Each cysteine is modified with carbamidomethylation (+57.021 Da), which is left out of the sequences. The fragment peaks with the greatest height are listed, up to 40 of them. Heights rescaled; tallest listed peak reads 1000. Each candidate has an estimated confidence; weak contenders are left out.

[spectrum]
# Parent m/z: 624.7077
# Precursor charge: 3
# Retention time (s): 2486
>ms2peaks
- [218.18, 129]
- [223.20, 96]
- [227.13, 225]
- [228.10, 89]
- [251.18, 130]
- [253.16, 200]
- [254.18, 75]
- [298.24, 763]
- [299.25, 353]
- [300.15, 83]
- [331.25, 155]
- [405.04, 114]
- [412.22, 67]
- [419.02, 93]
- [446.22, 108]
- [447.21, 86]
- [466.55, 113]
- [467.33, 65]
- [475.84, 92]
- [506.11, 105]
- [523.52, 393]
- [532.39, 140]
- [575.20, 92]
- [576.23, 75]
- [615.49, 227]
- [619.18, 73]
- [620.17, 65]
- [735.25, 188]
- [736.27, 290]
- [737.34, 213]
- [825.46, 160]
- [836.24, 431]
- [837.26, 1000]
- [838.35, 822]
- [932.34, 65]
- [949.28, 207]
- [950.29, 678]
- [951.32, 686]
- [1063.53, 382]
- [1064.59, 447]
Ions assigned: y6 615.49; y8 +PL 825.46; b2 +HL 251.18; b4^2 +AI 218.18; a2 223.20
Rank 1: HLAIGGISVAKPLPSLNGK
Estimated probability: 90%
Calculated monoisotopic mass: 1871.0993 Da
Share of listed intensity explained: 8%
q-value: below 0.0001
Protein match: Amicoumacin kinase (amiN, O34640)
Residues: 76-94
Organism: Bacillus subtilis
Observed mass: 1871.101 Da

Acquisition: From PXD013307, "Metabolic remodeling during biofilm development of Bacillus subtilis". The analysed material came from Bacillus subtilis subsp. subtilis NCIB 3610 = ATCC 6051 = DSM 10. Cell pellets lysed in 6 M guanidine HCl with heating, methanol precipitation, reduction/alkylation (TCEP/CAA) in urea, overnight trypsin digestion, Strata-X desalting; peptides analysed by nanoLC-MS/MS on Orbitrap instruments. enzyme=trypsin. Precursor fragmentation: HCD. MS2 resolution: low (0.5 m/z tolerance).